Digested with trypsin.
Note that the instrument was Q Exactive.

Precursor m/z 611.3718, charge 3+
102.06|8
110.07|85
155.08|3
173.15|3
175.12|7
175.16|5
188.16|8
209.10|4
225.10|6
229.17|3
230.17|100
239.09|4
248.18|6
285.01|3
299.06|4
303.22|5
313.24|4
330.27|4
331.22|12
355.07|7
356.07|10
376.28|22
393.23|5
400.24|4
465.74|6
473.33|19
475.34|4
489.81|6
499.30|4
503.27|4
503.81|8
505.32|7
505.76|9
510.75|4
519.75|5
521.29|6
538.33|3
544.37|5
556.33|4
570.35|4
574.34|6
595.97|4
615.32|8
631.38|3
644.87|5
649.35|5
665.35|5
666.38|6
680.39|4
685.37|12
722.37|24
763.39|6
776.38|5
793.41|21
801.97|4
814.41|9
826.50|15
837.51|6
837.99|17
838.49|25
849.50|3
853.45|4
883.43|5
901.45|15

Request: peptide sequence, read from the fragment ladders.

At charge 3+, a precursor m/z of 611.3718 gives a neutral mass of 1831.094 Da.

For the y series, read from the C-terminus and start from water plus a proton (19.018):
y1 376.28: +357.26 = K(+229.16)
y2 473.33: +97.05 = P
y3 544.37: +71.04 = A
y(n) 826.50: +282.13 = an unresolved gap
Remainder from the last y ion to MH+: 1005.60 = an unresolved gap

b ions read from the N-terminal end; the starting point is a proton (1.007):
b1 393.23: +392.22 = Y with the terminal +229.16
b2 521.29: +128.06 = Q
b3 649.35: +128.06 = Q

Given the precursor mass, the b ion at 649.35 and the y ion at 826.50 break bonds that are 357.26 apart: K(+229.16)

These steps get as far as [TMT6plex]-YQQK[TMT6plex]<282.13>APK[TMT6plex], leaving the gaps open.

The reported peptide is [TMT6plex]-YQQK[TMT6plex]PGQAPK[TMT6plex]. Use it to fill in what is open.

282.13: PGQ, 282.133 by calculation
Whole peptide: calculated 1831.092 Da, measured 1831.094.

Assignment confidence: firm, 99%
Assigned peaks: 376.28 [y1], 473.33 [y2], 544.37 [y3], 826.50 [y6], 393.23 [b1], 521.29 [b2], 649.35 [b3], 503.81 [b4 2+], 644.87 [b7 2+], 680.39 [b8 2+], 230.17 [tag ion]